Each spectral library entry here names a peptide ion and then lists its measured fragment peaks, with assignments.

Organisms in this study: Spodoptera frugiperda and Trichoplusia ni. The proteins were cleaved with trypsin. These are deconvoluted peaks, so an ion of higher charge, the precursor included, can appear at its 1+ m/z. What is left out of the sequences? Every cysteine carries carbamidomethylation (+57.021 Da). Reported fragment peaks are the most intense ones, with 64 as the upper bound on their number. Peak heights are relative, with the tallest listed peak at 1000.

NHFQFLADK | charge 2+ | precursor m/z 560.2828
110.072 | 279 Imm-H; 120.081 | 349 Imm-F; 129.102 | 1000 y1-H2O; 130.086 | 158 y1-NH3; 131.082 | 109
136.076 | 95; 145.076 | 47; 147.113 | 236 y1; 159.077 | 69; 159.092 | 38
173.129 | 54; 175.119 | 94; 183.055 | 41; 183.149 | 138; 185.165 | 28
201.123 | 57; 204.134 | 35; 207.088 | 35; 211.144 | 77; 217.097 | 43
226.119 | 63; 229.117 | 30; 235.082 | 193 b2-NH3; 235.107 | 58; 242.186 | 36
244.129 | 53 y2-H2O; 252.109 | 199 b2; 261.157 | 53; 262.140 | 338 y2; 263.103 | 68
267.117 | 66; 272.176 | 121; 276.134 | 77; 324.228 | 49; 332.124 | 33
333.176 | 69 y3; 344.194 | 31; 375.224 | 65; 398.171 | 32; 399.175 | 52 b3
408.192 | 59; 415.200 | 33; 423.206 | 47 internal-FQF; 491.263 | 43; 510.209 | 28 b4-NH3
515.266 | 51; 527.236 | 44 b4; 555.259 | 61; 593.330 | 31 y5; 595.284 | 92
604.348 | 57; 616.313 | 67; 659.282 | 53; 668.344 | 93; 674.301 | 40 b5
727.346 | 70; 744.373 | 46; 781.428 | 33; 795.399 | 79; 814.482 | 126
857.456 | 40; 868.457 | 58 y7; 878.481 | 138; 910.424 | 38
Conf.: 0.99

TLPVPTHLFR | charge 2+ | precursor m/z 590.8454
110.072 | 187 Imm-H; 120.081 | 124 Imm-F; 129.102 | 82; 130.086 | 40; 136.076 | 136
143.118 | 61; 147.113 | 48; 155.081 | 22; 158.093 | 31 y1-NH3; 159.092 | 28
169.134 | 454; 171.113 | 42 internal-PT-CO; 171.149 | 20; 173.092 | 21; 173.129 | 23
174.055 | 33; 175.119 | 148 y1; 183.113 | 23; 187.144 | 517 a2; 197.129 | 155 b2-H2O
199.107 | 28 internal-PT; 200.140 | 23; 201.123 | 60; 215.139 | 108 b2; 228.134 | 18
232.141 | 17; 249.099 | 35; 251.151 | 16 internal-HL; 253.093 | 19; 255.148 | 31
267.110 | 25; 272.175 | 39; 312.190 | 32 b3; 322.187 | 25 y2; 336.166 | 24 internal-PTH
380.194 | 18; 435.270 | 35 y3; 449.252 | 22 internal-PTHL; 450.210 | 22; 453.210 | 19
459.294 | 19; 572.332 | 153 y4; 582.247 | 19; 596.318 | 19 internal-PTHLF; 602.328 | 20
639.336 | 36; 645.375 | 16 internal-PVPTHL; 669.247 | 24; 673.379 | 100 y5; 677.337 | 52
683.361 | 22; 695.335 | 42; 704.409 | 21; 708.391 | 22; 752.419 | 17 y6-H2O
752.426 | 24; 753.405 | 50 y6-NH3; 770.430 | 1000 y6; 808.422 | 23; 816.282 | 17
869.499 | 40 y7; 909.466 | 42; 949.524 | 20 y8-NH3; 966.552 | 390 y8
Conf.: 0.99

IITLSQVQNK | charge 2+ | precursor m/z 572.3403
110.071 | 312; 115.087 | 53; 120.081 | 573; 129.066 | 68; 129.102 | 533 y1-H2O
130.086 | 190 y1-NH3; 136.076 | 350; 143.118 | 73; 147.113 | 295 y1; 155.081 | 83
157.133 | 102; 158.092 | 92; 169.133 | 376; 171.113 | 113; 173.128 | 94
175.119 | 427; 176.107 | 100; 183.113 | 92; 185.128 | 150; 185.164 | 54
187.144 | 273; 197.128 | 389; 199.180 | 1000 a2; 200.139 | 93; 201.123 | 203
213.087 | 54; 213.123 | 67; 215.139 | 214; 216.098 | 201; 218.150 | 64
221.128 | 81; 226.119 | 76; 227.175 | 341 b2; 228.134 | 176; 229.115 | 70
230.113 | 54; 231.114 | 65; 233.165 | 102; 242.150 | 228; 243.134 | 56
244.165 | 121; 261.155 | 167 y2; 286.139 | 83; 288.203 | 374; 310.212 | 138 b3-H2O
313.187 | 108; 315.166 | 89 internal-SQV; 328.226 | 79 b3; 355.158 | 56; 371.200 | 99 y3-H2O
372.186 | 142 y3-NH3; 377.182 | 181; 389.214 | 129 y3; 430.229 | 55 internal-TLSQ; 474.234 | 697
488.282 | 150 y4; 501.263 | 72; 589.293 | 172; 599.320 | 64 y5-NH3; 703.373 | 303 y6
816.444 | 163; 883.413 | 65; 917.503 | 342 y8; 1031.510 | 143
Conf.: 0.99